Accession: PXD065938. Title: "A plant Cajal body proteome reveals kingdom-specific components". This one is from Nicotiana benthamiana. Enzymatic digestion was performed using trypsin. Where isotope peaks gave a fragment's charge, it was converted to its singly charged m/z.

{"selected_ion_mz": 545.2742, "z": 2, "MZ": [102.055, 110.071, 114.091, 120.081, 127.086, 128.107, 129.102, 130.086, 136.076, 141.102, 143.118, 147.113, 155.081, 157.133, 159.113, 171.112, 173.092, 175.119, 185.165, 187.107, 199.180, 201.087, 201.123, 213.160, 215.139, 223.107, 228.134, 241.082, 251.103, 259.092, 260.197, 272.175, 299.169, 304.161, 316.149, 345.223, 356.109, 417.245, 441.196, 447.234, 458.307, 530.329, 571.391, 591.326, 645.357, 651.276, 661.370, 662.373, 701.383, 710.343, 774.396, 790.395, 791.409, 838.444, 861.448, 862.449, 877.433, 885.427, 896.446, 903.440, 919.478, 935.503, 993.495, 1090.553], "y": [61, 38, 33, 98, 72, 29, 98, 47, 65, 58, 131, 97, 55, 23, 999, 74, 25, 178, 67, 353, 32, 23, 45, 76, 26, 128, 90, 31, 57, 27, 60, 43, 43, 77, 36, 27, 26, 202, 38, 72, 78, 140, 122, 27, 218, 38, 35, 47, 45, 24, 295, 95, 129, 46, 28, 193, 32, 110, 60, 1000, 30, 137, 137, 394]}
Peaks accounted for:
- 175.119: y1
- 304.161: y2
- 417.245: y3
- 530.329: y4
- 645.357: y5
- 774.396: y6
- 903.440: y7
- 187.107: b2
- 316.149: b3
- 885.427: y7-H2O
- 159.113: a2
- 241.082: int EE-H2O
- 259.092: int EE
- 102.055: immonium E
Best candidate: SVEEDILER - secure
Modified residues: none | Share of listed intensity explained: 52% | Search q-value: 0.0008 | Residues whose order the peaks leave open: S1-V2